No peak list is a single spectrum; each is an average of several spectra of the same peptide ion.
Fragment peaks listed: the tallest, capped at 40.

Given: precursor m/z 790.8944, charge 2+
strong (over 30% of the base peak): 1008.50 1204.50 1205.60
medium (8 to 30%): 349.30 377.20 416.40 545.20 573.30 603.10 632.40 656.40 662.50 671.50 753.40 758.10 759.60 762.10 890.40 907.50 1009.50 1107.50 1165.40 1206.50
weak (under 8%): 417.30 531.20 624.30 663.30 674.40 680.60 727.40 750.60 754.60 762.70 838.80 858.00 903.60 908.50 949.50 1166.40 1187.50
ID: Q[Gln->pyro-Glu]QHPVTQFTDQLR
Posterior probability: 99%
Molecular formula: C69H105N21O22 | Share of listed intensity explained: 74% | Bond coverage: 8 of 12 | Species: Escherichia coli
Peaks accounted for:
mz,ion
416.40,y3
531.20,y4
632.40,y5
907.50,y7
1008.50,y8
1107.50,y9
1204.50,y10
603.10,y10++
671.50,y11++
377.20,b3
573.30,b5
674.40,b6
949.50,b8
890.40,y7-NH3
662.50,y11-H2O++
656.40,b6-H2O
349.30,a3
417.30,y3 isotope
908.50,y7 isotope
1009.50,y8 isotope
1205.60,y10 isotope

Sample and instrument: The sample was prepared from Escherichia coli. Fragmented using CID. The fragment scans are low resolution (about ±0.5 m/z).